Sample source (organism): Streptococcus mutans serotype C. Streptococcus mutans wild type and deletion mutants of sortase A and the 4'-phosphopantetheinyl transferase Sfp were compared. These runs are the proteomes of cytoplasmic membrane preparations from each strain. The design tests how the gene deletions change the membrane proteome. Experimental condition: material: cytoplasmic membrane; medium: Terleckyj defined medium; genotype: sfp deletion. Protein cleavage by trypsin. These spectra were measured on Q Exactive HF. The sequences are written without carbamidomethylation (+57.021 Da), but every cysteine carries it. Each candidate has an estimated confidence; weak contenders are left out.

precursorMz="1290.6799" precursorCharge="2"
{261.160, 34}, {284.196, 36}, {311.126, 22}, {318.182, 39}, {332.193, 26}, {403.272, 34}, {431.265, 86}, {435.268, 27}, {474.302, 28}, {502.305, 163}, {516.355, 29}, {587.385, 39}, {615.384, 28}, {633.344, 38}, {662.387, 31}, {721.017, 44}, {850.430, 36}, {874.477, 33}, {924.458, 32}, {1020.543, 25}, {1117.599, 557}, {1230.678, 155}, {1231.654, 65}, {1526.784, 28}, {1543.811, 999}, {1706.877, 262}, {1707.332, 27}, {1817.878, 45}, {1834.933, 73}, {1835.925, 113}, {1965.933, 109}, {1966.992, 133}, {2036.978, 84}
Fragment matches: 435.268 -> y3, 850.430 -> y7, 1020.543 -> y9, 1117.599 -> y10, 1230.678 -> y11, 1543.811 -> y14, 1706.877 -> y15, 1834.933 -> y16, 2036.978 -> y18, 284.196 -> b3, 431.265 -> b4, 615.384 -> b6, 874.477 -> b8, 1526.784 -> y14-NH3, 1817.878 -> y16-NH3, 403.272 -> a4, 587.385 -> a6, 261.160 -> internal-LF, 318.182 -> internal-GLF, 332.193 -> internal-FLA, 1835.925 -> y16 isotope
Rank 1: LGLFLAMQYPSEIPGITNAEFIR
Match confidence: firm
Mass error: -0.2 ppm | Explained intensity: 79% | Cleavages seen: 12 of 22 | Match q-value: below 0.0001 | Protein match: Fe-S cluster assembly ATPase SufC (sufC, A0AAX1K0V3) | Taxon: Streptococcus mutans | Observed mass: 2579.345 Da | Order taken from the database: L1-L3, P10-E12, G15-I16, T17-E20, F21-R23